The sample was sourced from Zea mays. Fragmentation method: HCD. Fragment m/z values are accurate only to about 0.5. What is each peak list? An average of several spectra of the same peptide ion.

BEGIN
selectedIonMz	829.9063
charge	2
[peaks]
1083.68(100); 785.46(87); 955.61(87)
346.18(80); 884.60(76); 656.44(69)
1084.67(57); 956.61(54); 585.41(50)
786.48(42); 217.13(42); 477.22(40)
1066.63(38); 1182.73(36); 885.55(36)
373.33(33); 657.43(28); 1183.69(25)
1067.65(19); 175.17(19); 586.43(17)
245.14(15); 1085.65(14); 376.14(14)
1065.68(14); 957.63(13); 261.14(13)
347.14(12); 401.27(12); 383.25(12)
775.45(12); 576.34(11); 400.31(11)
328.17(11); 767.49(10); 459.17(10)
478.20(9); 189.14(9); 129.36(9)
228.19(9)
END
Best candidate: TDEMVQAVEAPDVVR
Conf.: 99%
Alternatives: none
Calculated mass: 1657.7981 Da; Share of listed intensity explained: 87%; Cleavages seen: 11 of 14
Ions assigned: 1083.68 (y10), 785.46 (y7), 955.61 (y9), 346.18 (b3), 884.60 (y8), 656.44 (y6), 1084.67 (y10 isotope), 956.61 (y9 isotope), 585.41 (y5), 786.48 (y7 isotope), 217.13 (b2), 477.22 (b4), 1066.63 (y10-NH3), 1182.73 (y11), 885.55 (y8 isotope), 373.33 (y3), 1183.69 (y11 isotope), 1067.65 (y10-NH3 isotope), 175.17 (y1), 586.43 (y5 isotope), 1065.68 (y10-H2O), 775.45 (b7), 576.34 (b5), 328.17 (b3-H2O), 767.49 (y7-H2O), 459.17 (b4-H2O), 478.20 (b4 isotope), 189.14 (a2)